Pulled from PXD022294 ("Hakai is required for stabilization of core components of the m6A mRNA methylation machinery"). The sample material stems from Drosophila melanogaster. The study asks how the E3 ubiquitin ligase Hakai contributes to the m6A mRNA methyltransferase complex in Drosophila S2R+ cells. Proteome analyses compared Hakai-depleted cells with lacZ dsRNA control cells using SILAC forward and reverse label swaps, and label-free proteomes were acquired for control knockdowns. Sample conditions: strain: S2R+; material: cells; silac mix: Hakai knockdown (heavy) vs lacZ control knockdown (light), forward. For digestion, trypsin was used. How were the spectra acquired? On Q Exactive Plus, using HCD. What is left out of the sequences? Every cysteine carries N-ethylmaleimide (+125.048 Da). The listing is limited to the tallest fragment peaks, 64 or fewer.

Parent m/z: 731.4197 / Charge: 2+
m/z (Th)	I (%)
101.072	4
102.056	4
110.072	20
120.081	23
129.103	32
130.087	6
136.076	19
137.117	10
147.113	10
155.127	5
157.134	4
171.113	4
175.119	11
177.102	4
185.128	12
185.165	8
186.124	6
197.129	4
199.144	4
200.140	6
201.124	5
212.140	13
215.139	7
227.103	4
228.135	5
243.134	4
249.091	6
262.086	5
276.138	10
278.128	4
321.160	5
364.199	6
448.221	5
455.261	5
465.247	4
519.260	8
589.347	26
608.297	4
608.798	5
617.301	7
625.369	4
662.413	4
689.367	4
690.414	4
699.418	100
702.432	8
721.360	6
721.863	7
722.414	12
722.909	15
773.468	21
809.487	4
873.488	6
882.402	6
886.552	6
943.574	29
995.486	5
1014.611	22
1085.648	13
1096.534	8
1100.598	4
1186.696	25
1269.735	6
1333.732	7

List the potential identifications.
#1 KM(+15.99)TAAGLALPFGLR, 0.99

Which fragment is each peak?
y1+ +R = 175.119 | y5+ = 589.347 | y6+ +L = 702.432 | y7+ +A = 773.468 | y8+ +L = 886.552 | y9+ +G = 943.574 | y10+ +A = 1014.611 | y11+ +A = 1085.648 | y12+ +T = 1186.696 | y13+ +M(+15.99) = 1333.732 | b2+ +KM(+15.99) = 276.138 | b4+ +TA = 448.221 | b5+ +A = 519.260 | b7+ +GL = 689.367 | b9+ +AL = 873.488 | y13-CH4SO+ = 1269.735 | b2-CH4SO+ = 212.140 | b5-CH4SO+ = 455.261 | b7-CH4SO+ = 625.369 | b9-CH4SO+ = 809.487 | precursor-CH4SO++ = 699.418 | precursor-H2O++ = 722.414 | precursor-NH3++ = 722.909 | imm F = 120.081

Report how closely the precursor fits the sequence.
Calculation gives m/z 731.4160, hence an error of +5.1 ppm.

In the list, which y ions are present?
y1, y5, y6, y7, y8, y9, y10, y11, y12 and y13.